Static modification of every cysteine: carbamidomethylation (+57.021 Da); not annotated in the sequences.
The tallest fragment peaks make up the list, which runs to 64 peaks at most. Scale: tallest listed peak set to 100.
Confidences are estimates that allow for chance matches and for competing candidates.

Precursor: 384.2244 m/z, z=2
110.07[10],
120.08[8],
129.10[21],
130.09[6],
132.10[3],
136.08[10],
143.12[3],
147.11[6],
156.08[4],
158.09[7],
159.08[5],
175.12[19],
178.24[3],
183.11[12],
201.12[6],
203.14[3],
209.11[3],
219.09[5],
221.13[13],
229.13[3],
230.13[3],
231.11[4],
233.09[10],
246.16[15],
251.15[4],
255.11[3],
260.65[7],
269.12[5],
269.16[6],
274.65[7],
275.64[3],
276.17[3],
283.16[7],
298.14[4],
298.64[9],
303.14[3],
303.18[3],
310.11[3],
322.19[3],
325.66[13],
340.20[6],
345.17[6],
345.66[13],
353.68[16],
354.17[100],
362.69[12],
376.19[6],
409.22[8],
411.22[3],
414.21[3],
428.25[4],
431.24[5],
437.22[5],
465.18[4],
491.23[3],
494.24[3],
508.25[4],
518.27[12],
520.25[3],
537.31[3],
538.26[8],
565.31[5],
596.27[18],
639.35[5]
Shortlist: {"KGEIHAL": "25%"}
Neutral mass: 766.434 Da
Assignments: immonium H (110.07) | y1 (132.10) | y2 (203.14) | b5-NH3++ (274.65) | b5++ (283.16) | b3-NH3 (298.14) | y3-H2O (322.19) | y3 (340.20) | b4-NH3 (411.22) | b4 (428.25) | a5 (537.31) | b5 (565.31) | y6 (639.35)

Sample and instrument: Sampled organism(s): Moorella thermoacetica ATCC 39073. Conditions of this sample: strain: ATCC 39073. Proteins were subjected to digestion with trypsin. Spectra were acquired by HCD fragmentation; the instrument was Orbitrap Fusion Lumos.